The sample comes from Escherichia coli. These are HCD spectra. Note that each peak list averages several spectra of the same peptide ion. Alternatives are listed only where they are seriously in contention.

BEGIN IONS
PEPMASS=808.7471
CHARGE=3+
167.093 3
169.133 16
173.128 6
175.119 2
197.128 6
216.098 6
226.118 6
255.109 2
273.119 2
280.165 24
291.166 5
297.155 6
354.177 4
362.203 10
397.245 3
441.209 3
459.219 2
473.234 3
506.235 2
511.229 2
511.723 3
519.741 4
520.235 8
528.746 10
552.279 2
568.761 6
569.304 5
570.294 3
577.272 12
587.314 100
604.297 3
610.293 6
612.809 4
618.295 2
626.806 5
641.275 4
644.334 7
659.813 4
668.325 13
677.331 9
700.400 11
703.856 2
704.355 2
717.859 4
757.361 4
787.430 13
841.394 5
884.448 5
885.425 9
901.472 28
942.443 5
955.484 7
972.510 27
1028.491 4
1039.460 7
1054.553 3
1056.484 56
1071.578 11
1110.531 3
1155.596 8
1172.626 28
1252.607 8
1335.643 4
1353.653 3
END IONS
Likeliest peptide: SQT(cam)VHFQGNPVTVANSIPQAGSK [0.99]
Chemical formula: C104H166N32O35
Explained intensity: 85%
Protein: Thiol peroxidase (tpx, P0A862)
Residues: 2-24
Order not fixed by the main ion series: S1-Q2, T3-V4, P18-Q19, G21-K23
Fragment annotation: 291.17 (y3) | 362.20 (y4) | 587.31 (y6) | 700.40 (y7) | 787.43 (y8) | 901.47 (y9) | 972.51 (y10) | 1071.58 (y11) | 1172.63 (y12) | 216.10 (b2) | 473.23 (b4) | 610.29 (b5) | 757.36 (b6) | 885.43 (b7) | 942.44 (b8) | 1056.48 (b9) | 528.75 (b9++) | 577.27 (b10++) | 1252.61 (b11) | 626.81 (b11++) | 1353.65 (b12) | 677.33 (b12++) | 569.30 (y6-H2O) | 884.45 (y9-NH3) | 955.48 (y10-NH3) | 1054.55 (y11-NH3) | 1155.60 (y12-NH3) | 1039.46 (b9-NH3) | 519.74 (b9-H2O++) | 520.24 (b9-NH3++) | 568.76 (b10-NH3++) | 618.30 (b11-NH3++) | 1335.64 (b12-H2O) | 668.33 (b12-H2O++) | 717.86 (b13-H2O++) | 1028.49 (a9) | 169.13 (int. PV-CO) | 197.13 (int. PV) | 226.12 (int. PQ) | 255.11 (int. ANS-H2O) | 273.12 (int. ANS) | 297.16 (int. PQA) | 354.18 (int. PQAG) | 397.25 (int. PVTV) | 441.21 (int. PQAGS)